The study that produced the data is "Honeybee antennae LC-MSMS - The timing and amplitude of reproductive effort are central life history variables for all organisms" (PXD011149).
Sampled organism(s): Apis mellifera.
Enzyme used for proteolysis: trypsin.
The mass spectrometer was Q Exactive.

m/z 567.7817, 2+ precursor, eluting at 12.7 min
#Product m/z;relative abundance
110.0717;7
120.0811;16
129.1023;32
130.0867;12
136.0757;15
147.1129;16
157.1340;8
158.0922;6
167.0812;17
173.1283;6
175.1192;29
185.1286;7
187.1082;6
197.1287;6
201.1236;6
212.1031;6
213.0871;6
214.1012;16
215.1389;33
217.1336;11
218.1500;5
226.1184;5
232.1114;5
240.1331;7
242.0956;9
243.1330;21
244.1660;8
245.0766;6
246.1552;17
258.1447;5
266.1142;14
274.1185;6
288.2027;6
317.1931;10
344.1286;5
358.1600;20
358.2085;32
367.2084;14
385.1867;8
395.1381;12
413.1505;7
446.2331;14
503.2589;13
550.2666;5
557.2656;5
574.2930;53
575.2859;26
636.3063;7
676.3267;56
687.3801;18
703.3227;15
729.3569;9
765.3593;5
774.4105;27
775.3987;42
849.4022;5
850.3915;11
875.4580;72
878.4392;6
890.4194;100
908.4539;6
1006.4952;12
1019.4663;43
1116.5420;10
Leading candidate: QMTSIAQEAR (0.99)
Modifications: none | Molecular formula: C45H79N15O17S | Explained intensity: 26% | Backbone bonds with an ion: 8 of 9 | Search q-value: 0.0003 | From protein: Laminin subunit gamma-1 (LOC409474, A0A7M7MQZ9) | Position in protein: 1188-1197
Assignments: y8 = 875.4580 | y5 = 574.2930 | y1 = 175.1192 | y7 = 774.4105 | y6 = 687.3801 | y2 = 246.1552 | y4 = 503.2589 | y9 = 1006.4952 | b2-H2O = 242.0956 | y1-NH3 = 158.0922 | y5-NH3 = 557.2656 | b3-NH3 = 344.1286 | a2 = 232.1114